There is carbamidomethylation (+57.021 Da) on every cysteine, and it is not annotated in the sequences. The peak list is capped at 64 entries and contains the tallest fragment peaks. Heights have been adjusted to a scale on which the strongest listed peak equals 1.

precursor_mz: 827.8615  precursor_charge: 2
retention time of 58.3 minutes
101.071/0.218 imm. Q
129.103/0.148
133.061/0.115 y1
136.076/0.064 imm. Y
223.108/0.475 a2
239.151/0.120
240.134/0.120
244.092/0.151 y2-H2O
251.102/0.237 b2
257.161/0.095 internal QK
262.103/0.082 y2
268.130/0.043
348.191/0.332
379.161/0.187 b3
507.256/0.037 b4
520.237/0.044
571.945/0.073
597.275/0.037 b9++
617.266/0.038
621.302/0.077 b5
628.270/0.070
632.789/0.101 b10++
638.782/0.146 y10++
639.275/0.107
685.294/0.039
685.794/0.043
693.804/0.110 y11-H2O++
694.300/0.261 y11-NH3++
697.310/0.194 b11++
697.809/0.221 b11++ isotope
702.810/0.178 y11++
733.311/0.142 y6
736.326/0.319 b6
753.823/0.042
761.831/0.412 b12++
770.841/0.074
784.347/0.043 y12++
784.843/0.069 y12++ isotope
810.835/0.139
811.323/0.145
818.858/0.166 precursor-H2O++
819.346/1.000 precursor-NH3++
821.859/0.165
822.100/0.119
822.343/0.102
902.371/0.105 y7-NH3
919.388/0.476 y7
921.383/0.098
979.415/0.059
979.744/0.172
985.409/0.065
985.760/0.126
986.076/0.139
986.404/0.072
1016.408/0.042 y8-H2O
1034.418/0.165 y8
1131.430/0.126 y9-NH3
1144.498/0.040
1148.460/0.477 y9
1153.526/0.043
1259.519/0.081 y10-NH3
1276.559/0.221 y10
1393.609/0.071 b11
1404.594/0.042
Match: SYQKNDWRDAEEN 0.99
PTMs: none; Precursor error: +3.9 ppm; Bonds covered: 11 of 12; Source protein: Caldesmon (CALD1, Q05682); Position in protein: 171-183; Organism: Homo sapiens; Observed mass: 1653.708 Da; Order not shown by the fragments: R8-D9

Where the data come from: Source species: Homo sapiens. Sample conditions: material: prostate tissue, FFPE radical prostatectomy; extract: whole cell protein extract, FASP digest; method: super-SILAC spike-in, SAX fractionation, Q Exactive. Peptide fragmentation: HCD.